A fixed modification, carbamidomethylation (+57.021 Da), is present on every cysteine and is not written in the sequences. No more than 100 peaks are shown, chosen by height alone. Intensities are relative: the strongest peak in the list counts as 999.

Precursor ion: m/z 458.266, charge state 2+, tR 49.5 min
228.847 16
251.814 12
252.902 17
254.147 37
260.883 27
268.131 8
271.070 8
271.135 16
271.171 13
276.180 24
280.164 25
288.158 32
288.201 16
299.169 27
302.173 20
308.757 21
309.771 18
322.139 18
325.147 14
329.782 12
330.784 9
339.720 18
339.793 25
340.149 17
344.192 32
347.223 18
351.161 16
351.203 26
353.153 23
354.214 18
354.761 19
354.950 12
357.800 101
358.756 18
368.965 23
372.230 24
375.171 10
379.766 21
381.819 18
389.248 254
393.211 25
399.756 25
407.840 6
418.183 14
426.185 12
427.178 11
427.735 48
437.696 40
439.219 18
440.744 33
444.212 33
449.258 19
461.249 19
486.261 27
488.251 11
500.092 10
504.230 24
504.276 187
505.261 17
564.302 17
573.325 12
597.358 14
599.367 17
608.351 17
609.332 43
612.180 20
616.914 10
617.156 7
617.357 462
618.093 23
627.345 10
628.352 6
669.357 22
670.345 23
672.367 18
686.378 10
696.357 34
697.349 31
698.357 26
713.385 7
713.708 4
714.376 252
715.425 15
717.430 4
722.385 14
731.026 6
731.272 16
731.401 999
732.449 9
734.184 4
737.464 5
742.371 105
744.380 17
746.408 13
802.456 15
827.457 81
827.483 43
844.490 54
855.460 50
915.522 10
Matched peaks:
731.40  y6
617.36  y5
389.25  y3
714.38  y6-NH3
504.28  y4
827.46  y7-NH3
844.49  y7
486.26  y4-H2O
299.17  b3
449.26  p-H2O++
288.20  y2
271.17  a3
915.52  p
713.39  y6-H2O
Likeliest peptide: ALNLDTLR, probability 0.99
Molecular formula: C39H70N12O13
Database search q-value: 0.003
Protein: Zona pellucida sperm-binding protein 2 (ZP2, Q9BH10)
Organism: Bos taurus
Order not fixed by the main ion series: L7-R8

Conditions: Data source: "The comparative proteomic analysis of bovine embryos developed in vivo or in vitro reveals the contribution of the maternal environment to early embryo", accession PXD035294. This one is from Bos taurus. The sample: material: pool of 4 embryos; time: 8-12 cell stage. Digestion was done with trypsin. Instrument: timsTOF.